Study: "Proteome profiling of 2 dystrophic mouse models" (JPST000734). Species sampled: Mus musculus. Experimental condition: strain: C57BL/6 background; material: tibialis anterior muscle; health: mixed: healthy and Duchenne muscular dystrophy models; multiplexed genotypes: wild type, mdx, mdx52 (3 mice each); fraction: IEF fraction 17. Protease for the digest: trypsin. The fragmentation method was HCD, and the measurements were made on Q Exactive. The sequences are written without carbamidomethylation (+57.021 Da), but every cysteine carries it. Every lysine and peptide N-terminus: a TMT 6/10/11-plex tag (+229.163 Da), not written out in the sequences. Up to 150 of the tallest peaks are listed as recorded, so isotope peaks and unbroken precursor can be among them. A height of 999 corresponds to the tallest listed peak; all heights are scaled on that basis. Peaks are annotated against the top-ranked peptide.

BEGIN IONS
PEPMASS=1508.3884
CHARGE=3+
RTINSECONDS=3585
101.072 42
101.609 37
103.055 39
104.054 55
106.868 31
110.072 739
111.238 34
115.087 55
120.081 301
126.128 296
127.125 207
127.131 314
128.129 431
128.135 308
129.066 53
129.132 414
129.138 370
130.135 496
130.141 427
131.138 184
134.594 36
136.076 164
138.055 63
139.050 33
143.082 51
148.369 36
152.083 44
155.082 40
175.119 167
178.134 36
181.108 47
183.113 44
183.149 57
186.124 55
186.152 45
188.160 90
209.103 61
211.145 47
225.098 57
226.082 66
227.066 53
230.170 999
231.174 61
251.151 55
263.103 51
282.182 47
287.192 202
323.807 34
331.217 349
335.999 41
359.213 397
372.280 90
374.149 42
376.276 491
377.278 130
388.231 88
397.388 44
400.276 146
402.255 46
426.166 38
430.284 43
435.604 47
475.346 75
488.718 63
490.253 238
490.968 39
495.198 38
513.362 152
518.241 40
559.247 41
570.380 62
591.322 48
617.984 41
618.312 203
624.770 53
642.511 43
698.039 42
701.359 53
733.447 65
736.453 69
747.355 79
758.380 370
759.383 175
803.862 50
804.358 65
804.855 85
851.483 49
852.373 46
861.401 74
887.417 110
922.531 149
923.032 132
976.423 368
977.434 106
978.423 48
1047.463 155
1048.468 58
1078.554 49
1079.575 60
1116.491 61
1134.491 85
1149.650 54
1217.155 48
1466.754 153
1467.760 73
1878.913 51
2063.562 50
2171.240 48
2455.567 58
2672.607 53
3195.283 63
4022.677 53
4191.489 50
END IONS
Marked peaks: 175.119 y1; 388.231 y3; 701.359 y6; 758.380 y7; 887.417 y8; 1466.754 y14; 359.213 b1; 490.253 b2; 618.312 b3; 747.355 b4; 861.401 b5; 976.423 b6; 1047.463 b7; 1134.491 b8; 1116.491 b8-H2O; 331.217 a1; 155.082 int(GP); 181.108 int(HA-CO); 183.149 int(PL-CO); 209.103 int(HA); 211.145 int(PL); 251.151 int(LH); 263.103 int(FD); 282.182 int(PLA); 374.149 int(MQN); 426.166 int(FDY); 101.072 imm(Q); 104.054 imm(M); 110.072 imm(H); 120.081 imm(F); 136.076 imm(Y); 230.170 intact tag; 126.128 tag reporter; 127.125 tag reporter; 127.131 tag reporter; 128.129 tag reporter; 128.135 tag reporter; 129.132 tag reporter; 129.138 tag reporter; 130.135 tag reporter; 130.141 tag reporter; 131.138 tag reporter; 231.174 intact tag isotope; 759.383 y7 isotope; 977.434 b6 isotope; 1048.468 b7 isotope; 1467.760 y14 isotope
Peptide matches: {"EMQENDASMQNVVFDYLHATAFQGTPLAQAVEGPSENVR": "highly likely"}
Elemental formula: C192[13C]4H301N52[15N]O66S2; Error: +1.4 ppm; Backbone bonds with an ion: 14 of 38; Neutral mass: 4522.143 Da; Order taken from the database: M9-T25, P26-V31, P34-E36, N37-V38